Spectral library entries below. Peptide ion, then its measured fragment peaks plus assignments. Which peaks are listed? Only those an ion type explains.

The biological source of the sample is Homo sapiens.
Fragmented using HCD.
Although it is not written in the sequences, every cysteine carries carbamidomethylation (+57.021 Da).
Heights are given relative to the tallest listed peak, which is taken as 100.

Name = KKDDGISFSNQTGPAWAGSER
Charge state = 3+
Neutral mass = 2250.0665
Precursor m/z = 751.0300
1220.596 Th, 5 b11
1159.553 Th, 7 y11
1142.522 Th, 6 y11-NH3
1092.532 Th, 11 b10
1031.490 Th, 55 y10
978.491 Th, 9 b9
930.442 Th, 100 y9
873.421 Th, 76 y8
776.367 Th, 24 y7
744.392 Th, 10 b7
705.331 Th, 56 y6
657.359 Th, 17 b6
610.802 Th, 8 b11 2+
571.276 Th, 5 y11-H2O 2+
546.770 Th, 7 b10 2+
519.252 Th, 59 y5
487.251 Th, 7 b4
448.215 Th, 36 y4
437.214 Th, 20 y8 2+
405.214 Th, 10 int GISF
257.197 Th, 5 b2
243.109 Th, 8 int NQ
235.107 Th, 11 int SF
230.113 Th, 17 int QT
226.119 Th, 7 int GPA
207.113 Th, 16 int SF-CO
202.082 Th, 7 int SN
201.123 Th, 8 int IS
175.119 Th, 21 y1
169.097 Th, 12 int PA
159.091 Th, 13 imm(W)
155.081 Th, 7 int GP
141.102 Th, 10 int PA-CO
129.102 Th, 30 b2 2+
127.087 Th, 5 int GP-CO
120.081 Th, 34 imm(F)
101.072 Th, 15 imm(Q)
Conf.: very high

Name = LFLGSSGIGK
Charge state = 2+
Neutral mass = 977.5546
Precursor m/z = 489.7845
865.476 Th, 17 y9
718.409 Th, 98 y8
700.395 Th, 6 y8-H2O
605.325 Th, 60 b6
548.305 Th, 9 y6
461.270 Th, 7 y5
374.243 Th, 6 b3
317.218 Th, 4 y3
289.114 Th, 3 int GSSG
261.160 Th, 43 b2
258.144 Th, 2 int LGS
233.164 Th, 100 a2
204.134 Th, 13 y2
186.123 Th, 2 y2-H2O
171.112 Th, 2 int LG
147.113 Th, 4 y1
143.118 Th, 3 int LG-CO
130.086 Th, 2 y1-NH3
129.102 Th, 5 y1-H2O
120.081 Th, 46 imm(F)
Conf.: very high